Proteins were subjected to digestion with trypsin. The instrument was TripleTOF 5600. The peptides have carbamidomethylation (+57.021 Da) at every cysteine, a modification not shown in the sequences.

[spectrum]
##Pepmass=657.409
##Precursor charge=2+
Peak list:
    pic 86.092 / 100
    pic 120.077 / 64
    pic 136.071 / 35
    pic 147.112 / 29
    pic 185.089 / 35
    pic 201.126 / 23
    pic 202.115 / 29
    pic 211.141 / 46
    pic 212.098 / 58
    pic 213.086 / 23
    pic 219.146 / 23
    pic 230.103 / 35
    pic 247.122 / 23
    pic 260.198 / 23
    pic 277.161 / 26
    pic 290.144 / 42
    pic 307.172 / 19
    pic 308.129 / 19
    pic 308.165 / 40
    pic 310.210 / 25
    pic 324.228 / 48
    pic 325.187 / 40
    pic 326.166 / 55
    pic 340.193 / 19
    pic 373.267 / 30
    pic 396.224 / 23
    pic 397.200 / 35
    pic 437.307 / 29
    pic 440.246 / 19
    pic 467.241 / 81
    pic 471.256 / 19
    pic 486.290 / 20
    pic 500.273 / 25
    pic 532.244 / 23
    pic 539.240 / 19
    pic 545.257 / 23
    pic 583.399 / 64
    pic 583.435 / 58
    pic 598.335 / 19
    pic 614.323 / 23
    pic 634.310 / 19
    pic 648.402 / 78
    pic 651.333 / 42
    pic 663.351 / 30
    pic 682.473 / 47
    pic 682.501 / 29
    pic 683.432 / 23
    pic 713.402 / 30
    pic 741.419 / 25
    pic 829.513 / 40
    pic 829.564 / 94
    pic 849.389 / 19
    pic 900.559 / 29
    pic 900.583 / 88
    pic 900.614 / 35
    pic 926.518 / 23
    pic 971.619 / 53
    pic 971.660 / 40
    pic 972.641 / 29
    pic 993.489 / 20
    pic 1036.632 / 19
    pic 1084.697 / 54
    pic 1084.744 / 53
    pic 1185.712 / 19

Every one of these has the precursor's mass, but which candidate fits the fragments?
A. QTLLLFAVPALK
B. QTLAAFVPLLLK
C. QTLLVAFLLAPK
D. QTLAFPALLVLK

Best fit: B
The counts of b and y ions that match are 4 for A, 7 for B, 3 for C and 5 for D.

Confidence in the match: secure
Peak assignments: 120.077 [immonium F]; 147.112 [y1]; 202.115 [a2]; 212.098 [b2-H2O]; 213.086 [b2-NH3]; 260.198 [y2]; 310.210 [int VPL]; 325.187 [b3-H2O]; 326.166 [b3-NH3]; 396.224 [b4-H2O]; 397.200 [b4-NH3]; 437.307 [int PLLL]; 614.323 [b6-H2O]; 648.402 [precursor-H2O^2+]; 682.473 [y6]; 713.402 [b7-H2O]; 829.564 [y7]; 900.583 [y8]; 971.619 [y9]; 1036.632 [b10-H2O]; 1084.697 [y10]